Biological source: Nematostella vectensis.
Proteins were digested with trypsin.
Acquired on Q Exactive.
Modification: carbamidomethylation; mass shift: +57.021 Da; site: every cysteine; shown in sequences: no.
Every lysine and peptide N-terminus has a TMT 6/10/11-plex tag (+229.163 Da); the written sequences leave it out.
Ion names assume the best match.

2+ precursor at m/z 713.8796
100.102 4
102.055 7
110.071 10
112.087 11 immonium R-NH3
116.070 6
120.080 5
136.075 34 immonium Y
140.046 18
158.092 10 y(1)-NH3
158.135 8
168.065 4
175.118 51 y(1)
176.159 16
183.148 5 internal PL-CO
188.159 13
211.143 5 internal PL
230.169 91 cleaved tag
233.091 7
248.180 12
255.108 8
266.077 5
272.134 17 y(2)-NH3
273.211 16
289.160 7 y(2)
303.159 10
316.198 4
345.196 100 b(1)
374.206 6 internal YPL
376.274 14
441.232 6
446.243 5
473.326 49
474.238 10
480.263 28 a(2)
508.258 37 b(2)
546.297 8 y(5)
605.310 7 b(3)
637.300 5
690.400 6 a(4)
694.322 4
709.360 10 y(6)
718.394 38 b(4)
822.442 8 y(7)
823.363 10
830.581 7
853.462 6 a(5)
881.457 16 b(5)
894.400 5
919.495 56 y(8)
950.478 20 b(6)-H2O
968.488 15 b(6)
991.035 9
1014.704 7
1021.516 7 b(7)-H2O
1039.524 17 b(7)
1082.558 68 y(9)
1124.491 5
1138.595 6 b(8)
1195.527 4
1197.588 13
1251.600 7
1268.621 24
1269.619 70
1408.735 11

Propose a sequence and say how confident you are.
{"DYPLYSAVNR": "confident"}

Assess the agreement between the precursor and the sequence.
Calculated m/z: 713.8800; error: -0.6 ppm.

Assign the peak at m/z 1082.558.
The m/z 1082.558 peak is y(9), meaning the last 9 residues (YPLYSAVNR), charge 1+.